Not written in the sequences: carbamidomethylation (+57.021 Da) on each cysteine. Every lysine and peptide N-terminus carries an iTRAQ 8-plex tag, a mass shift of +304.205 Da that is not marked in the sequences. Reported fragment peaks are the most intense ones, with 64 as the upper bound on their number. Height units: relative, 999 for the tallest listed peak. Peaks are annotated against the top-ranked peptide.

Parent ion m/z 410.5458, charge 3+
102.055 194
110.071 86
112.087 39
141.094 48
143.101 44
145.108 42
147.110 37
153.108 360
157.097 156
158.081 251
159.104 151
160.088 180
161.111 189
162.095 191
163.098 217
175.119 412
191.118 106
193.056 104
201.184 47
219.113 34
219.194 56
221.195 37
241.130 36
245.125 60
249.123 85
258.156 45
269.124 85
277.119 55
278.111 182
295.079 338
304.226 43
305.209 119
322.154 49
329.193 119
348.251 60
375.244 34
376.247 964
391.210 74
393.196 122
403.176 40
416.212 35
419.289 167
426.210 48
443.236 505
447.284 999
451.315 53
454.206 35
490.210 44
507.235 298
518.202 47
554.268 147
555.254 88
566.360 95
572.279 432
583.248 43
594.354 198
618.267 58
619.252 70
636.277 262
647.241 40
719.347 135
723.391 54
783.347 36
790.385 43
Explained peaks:
mz,ion
175.119,y1 +R
322.154,y2 +M(ox)
393.196,y3 +A
507.235,y4 +N
636.277,y5 +E
783.347,y6 +F
376.247,b1 +A
447.284,b2 +A
594.354,b3 +F
723.391,b4 +E
258.156,y2-CH4SO
329.193,y3-CH4SO
443.236,y4-CH4SO
490.210,y4-NH3
572.279,y5-CH4SO
618.267,y5-H2O
619.252,y5-NH3
719.347,y6-CH4SO
790.385,y7-CH4SO
348.251,a1
419.289,a2
566.360,a3
191.118,int. AF-CO
219.113,int. AF
249.123,int. FE-CO
277.119,int. FE
102.055,imm. E
112.087,imm. R-NH3
Candidate: AAFENAM(ox)R 99%
PTMs: oxidation on M7 | Molecular formula: C45[13C]7H84N15[15N]O16S | Theoretical neutral mass: 1228.6177 Da | Bond coverage: 7 of 7

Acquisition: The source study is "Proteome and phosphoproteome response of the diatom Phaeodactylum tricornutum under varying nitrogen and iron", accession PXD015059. Source organism: Phaeodactylum tricornutum. Sample details: material: cells. Digestion of the proteins employed trypsin. Measured on LTQ Orbitrap Velos.